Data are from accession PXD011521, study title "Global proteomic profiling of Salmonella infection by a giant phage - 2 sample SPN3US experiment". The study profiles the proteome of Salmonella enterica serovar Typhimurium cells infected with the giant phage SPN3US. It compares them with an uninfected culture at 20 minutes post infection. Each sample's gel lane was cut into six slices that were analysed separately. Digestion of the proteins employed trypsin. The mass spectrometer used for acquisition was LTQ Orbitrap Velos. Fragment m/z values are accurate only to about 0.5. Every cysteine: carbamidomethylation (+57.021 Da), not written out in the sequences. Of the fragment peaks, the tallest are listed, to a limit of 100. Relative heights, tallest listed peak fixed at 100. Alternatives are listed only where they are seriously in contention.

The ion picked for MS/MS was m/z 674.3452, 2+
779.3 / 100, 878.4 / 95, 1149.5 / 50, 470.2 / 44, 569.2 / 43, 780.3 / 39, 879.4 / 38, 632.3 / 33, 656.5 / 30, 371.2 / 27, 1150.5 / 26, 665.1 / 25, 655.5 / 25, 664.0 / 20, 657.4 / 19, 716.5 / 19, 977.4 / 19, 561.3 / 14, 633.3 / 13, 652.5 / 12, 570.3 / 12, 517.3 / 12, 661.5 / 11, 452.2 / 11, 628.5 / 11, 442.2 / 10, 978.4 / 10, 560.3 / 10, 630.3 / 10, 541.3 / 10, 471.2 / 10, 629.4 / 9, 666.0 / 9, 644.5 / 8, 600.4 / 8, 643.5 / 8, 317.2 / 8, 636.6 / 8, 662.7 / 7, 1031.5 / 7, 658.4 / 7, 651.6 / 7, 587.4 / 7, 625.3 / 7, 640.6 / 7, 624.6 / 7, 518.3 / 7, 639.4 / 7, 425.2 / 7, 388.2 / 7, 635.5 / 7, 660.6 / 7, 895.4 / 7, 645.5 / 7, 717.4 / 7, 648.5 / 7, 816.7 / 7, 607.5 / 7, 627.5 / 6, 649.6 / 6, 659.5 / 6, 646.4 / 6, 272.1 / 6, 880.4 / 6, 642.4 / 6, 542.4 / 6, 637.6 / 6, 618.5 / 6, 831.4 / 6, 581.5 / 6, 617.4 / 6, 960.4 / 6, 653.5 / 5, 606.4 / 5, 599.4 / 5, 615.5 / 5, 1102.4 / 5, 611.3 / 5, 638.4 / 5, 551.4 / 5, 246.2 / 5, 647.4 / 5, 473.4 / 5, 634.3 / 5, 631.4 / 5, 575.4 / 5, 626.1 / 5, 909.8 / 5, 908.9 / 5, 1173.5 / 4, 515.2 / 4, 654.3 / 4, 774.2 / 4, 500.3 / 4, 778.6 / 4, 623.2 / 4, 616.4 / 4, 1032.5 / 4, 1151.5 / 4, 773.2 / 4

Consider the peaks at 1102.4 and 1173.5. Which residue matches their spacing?
Peak-to-peak difference 71.1; matches alanine (A), residue mass 71.0.

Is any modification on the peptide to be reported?
No modification to report.

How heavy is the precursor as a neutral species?
Multiplying (m/z − 1.00728) by 2 gives a neutral mass of 1346.676 Da.

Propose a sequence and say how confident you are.
* VVGDVVFDEAAAR [98%]

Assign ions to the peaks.
246.2 y2 | 317.2 y3 | 388.2 y4 | 517.3 y5 | 632.3 y6 | 779.3 y7 | 878.4 y8 | 977.4 y9 | 1149.5 y11 | 371.2 b4 | 470.2 b5 | 569.2 b6 | 716.5 b7 | 831.4 b8 | 1031.5 b10 | 1102.4 b11 | 1173.5 b12 | 500.3 y5-NH3 | 452.2 b5-H2O | 551.4 b6-H2O | 442.2 a5 | 541.3 a6 | 471.2 b5 M+1 | 570.3 b6 M+1 | 633.3 y6 M+1 | 717.4 b7 M+1 | 780.3 y7 M+1 | 879.4 y8 M+1 | 978.4 y9 M+1 | 1032.5 b10 M+1 | 1150.5 y11 M+1

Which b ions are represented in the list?
b4, b5, b6, b7, b8, b10, b11 and b12.

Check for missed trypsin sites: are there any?
Missed sites: 0.